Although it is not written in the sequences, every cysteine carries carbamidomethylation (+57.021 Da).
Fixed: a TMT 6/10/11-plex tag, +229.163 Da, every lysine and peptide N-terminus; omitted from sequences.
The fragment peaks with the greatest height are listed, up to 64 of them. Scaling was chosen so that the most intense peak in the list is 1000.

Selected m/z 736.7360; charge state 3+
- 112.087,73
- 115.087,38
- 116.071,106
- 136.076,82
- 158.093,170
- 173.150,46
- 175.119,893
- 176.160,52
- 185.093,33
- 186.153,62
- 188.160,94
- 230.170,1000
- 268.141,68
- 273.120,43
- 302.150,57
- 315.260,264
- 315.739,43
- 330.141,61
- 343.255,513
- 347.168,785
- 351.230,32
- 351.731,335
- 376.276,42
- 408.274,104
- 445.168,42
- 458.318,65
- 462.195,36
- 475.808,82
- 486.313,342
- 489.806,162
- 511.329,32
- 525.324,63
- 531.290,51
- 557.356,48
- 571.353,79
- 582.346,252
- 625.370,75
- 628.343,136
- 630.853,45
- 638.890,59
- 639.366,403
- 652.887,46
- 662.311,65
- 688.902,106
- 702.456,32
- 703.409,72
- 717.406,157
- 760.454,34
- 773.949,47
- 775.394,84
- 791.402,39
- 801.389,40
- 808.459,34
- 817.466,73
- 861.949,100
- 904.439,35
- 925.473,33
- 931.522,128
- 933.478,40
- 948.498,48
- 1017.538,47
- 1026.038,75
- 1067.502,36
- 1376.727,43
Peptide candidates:
1. LE(me)PSNKYEISIDGDR | good, 90%
Mods: methylation on E2
Mass error: +1.0 ppm
Matched intensity: 65%
Bond coverage: 10 of 14
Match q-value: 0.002
From protein: Titin (Ttn, A2ASS6)
Position in protein: 9585-9599
What each peak is:
mz,ion
230.170,intact tag
175.119,y(1)
347.168,y(3)
343.255,b(1)
486.313,b(2)
315.260,a(1)
158.093,y(1)-NH3
717.406,b(8)++
931.522,b(12)++
861.949,y(13)++
775.394,y(7)
136.076,immonium Y
571.353,b(6)++
112.087,immonium R-NH3
817.466,b(10)++
662.311,y(6)
458.318,a(2)
330.141,y(3)-NH3
948.498,int. PSNKYE
1017.538,b(14)++
773.949,b(9)++
652.887,b(7)++
273.120,y(2)-NH3
445.168,y(4)-NH3
933.478,y(14)++
1067.502,y(9)
462.195,y(4)
904.439,y(8)
808.459,b(10)-H2O++
185.093,int. PS

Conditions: Organism: Mus musculus. The sample: strain: C57BL/6 background; material: tibialis anterior muscle; health: mixed: healthy and Duchenne muscular dystrophy models; time: 80 weeks of age; multiplexed genotypes: wild type, mdx, mdx52 (3 mice each); fraction: IEF fraction 58. Digest: trypsin. The spectra come from Q Exactive, and fragmentation was by HCD.